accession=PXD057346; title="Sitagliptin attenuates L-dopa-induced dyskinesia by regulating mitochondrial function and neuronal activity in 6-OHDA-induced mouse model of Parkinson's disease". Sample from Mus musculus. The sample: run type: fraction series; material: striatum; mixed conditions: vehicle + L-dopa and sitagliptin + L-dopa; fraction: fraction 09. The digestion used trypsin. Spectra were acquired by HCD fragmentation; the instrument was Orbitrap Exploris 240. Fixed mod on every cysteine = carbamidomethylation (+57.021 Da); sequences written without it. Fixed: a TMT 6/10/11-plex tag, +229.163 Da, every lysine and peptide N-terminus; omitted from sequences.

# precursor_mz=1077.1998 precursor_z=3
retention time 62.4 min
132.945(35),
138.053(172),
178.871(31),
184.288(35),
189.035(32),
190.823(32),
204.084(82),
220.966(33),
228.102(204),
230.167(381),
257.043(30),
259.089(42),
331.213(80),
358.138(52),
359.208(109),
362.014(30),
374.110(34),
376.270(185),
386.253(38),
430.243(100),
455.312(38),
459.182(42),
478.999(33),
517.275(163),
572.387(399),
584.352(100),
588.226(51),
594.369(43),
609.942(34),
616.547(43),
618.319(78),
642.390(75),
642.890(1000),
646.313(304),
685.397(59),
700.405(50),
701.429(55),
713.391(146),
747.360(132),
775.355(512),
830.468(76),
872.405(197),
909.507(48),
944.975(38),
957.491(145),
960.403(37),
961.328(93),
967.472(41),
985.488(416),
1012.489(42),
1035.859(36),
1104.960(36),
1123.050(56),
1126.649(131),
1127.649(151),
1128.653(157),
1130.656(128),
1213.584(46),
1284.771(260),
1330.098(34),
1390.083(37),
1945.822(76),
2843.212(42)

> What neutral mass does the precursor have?
Computed: 3228.578 Da. Method: (m/z − 1.00728) × 3.

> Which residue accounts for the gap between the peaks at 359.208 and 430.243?
Observed 71.035, residue mass 71.037, matched to alanine (A).

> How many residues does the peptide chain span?
Residue count: 22.

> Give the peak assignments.
376.270 = y(1) +K, 572.387 = y(3) +PV, 701.429 = y(4) +E, 830.468 = y(5) +E, 594.369 = y(6) 2+ +K, 1284.771 = y(7) +P, 642.890 = y(7) 2+, 700.405 = y(8) 2+ +D, 1123.050 = y(15) 2+, 359.208 = b(1) +E, 430.243 = b(2) +A, 517.275 = b(3) +S, 646.313 = b(4) +E, 775.355 = b(5) +E, 872.405 = b(6) +P, 985.488 = b(7) +L, 1213.584 = b(9) +PM, 1945.822 = b(15), 967.472 = b(7)-H2O, 331.213 = a(1), 618.319 = a(4), 747.360 = a(5), 957.491 = a(7), 259.089 = internal EE, 358.138 = internal PME, 455.312 = internal PK, 459.182 = internal PMET, 584.352 = internal PKE, 588.226 = internal PMETE, 713.391 = internal PKEE, 909.507 = internal PKEEPV, 230.167 = whole tag

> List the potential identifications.
EASEEPLPMETEEEDPKEEPVK
P(correct): 99%
Other candidates: none in contention

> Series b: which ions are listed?
b1, b2, b3, b4, b5, b6, b7, b9 and b15.

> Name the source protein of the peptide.
Transcription elongation regulator 1 (Tcerg1, Q8CGF7), residues 481 to 502.

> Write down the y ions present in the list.
y1, y3, y4, y5, y6, y7, y8 and y15.